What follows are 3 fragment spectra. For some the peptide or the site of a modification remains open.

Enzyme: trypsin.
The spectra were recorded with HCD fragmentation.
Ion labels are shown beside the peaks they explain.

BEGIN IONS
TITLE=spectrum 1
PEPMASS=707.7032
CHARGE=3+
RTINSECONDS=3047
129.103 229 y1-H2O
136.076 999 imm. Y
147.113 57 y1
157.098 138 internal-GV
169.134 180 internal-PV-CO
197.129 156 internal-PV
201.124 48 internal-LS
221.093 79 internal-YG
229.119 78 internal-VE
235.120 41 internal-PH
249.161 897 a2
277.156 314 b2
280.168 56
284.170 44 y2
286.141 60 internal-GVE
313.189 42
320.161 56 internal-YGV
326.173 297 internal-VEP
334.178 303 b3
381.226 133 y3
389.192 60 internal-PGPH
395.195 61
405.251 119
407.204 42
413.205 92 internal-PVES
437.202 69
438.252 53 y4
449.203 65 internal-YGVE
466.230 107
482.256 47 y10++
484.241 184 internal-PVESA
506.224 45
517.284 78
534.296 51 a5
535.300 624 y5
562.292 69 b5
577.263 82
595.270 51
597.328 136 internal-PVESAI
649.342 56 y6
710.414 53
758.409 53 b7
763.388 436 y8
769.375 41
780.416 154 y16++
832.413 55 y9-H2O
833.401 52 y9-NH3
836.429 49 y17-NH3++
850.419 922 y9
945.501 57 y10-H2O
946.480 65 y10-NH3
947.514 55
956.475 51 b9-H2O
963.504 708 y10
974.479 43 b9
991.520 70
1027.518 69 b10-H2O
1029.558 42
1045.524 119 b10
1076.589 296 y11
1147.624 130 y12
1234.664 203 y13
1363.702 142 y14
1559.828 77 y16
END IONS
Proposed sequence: LYGVEPVESAILSGGNPGPHK
Estimated probability: 75%

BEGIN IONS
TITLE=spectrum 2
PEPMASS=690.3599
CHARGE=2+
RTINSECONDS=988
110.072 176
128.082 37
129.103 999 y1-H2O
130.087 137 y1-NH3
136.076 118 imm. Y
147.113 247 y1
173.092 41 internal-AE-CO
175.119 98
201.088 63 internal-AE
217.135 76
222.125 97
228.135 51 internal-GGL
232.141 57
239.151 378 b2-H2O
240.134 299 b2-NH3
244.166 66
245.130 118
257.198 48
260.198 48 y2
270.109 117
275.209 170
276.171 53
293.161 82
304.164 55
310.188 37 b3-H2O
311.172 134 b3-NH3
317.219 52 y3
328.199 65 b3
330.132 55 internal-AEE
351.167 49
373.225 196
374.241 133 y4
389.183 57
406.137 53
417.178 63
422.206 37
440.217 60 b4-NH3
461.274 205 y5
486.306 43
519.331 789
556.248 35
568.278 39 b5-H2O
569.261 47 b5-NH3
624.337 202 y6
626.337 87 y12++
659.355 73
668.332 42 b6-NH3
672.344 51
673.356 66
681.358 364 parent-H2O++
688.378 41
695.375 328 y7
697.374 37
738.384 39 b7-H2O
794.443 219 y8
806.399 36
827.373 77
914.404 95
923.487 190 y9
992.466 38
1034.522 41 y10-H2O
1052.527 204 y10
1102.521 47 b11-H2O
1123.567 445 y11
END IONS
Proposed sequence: QKAEEVAYSGGLK
Estimated probability: 75%

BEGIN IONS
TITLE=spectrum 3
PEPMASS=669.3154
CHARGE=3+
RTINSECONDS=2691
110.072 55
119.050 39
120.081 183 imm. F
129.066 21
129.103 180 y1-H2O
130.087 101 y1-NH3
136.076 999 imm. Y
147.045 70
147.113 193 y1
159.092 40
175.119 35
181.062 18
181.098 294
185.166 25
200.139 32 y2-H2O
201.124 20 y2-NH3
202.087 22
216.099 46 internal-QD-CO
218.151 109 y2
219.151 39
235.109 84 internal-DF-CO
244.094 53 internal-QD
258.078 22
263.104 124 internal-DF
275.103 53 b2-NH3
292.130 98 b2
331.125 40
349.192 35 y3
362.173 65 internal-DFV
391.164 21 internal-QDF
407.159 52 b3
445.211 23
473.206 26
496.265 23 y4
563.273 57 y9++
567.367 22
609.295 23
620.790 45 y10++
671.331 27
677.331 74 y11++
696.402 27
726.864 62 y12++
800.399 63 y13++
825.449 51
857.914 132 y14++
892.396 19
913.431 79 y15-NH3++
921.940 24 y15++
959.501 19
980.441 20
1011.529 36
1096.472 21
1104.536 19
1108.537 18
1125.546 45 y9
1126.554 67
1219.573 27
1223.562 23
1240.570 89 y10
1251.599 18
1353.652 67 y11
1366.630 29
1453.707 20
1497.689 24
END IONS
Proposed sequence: YQDFVIDSEREQFMAK
Estimated probability: 75%